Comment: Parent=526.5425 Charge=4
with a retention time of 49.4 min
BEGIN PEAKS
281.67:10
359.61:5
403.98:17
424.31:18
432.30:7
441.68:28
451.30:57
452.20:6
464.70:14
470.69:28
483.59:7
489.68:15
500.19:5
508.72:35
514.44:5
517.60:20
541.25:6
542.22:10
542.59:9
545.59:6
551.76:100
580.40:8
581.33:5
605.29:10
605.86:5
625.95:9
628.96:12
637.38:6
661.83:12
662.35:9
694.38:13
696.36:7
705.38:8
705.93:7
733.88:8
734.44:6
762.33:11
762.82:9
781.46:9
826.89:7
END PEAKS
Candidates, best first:
1. [TMTpro]-LYHEPHQLSGGEK[TMTpro]	very strong
Modified residues: a TMTpro tag on the N-terminus and a TMTpro tag on K13 | Elemental formula: C82[13C]14H149N21[15N]4O27 | Monoisotopic mass: 2102.1406 Da | Precursor error: +0.1 ppm | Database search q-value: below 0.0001 | Taxon: Streptomyces formicae | Precursor neutral mass: 2102.141 Da
Fragment annotation: 551.76 -> b12(3+), 451.30 -> y1, 508.72 -> b11(3+) or y11(3+), 441.68 -> b8(3+), 424.31 -> b4(2+), 403.98 -> b7(3+), 694.38 -> y4, 628.96 -> y9(2+), 661.83 -> b8(2+), 605.29 -> b7(2+), 781.46 -> y5, 762.82 -> b11(2+), 733.88 -> b10(2+), 705.38 -> b9(2+), 696.36 -> b9-H2O(2+), 826.89 -> b12(2+), 541.25 -> b6(2+), 452.20 -> y1 isotope, 637.38 -> y3, 359.61 -> b3(2+)

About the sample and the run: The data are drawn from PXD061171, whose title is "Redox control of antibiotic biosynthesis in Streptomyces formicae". Sample organism: Streptomyces formicae. Sample conditions: material: whole-cell biomass; medium: SFM agar; time: 5 days growth. Digested with trypsin. Fragmentation by CID; spectra measured on Orbitrap Eclipse. Fragment tolerance: 0.5 m/z.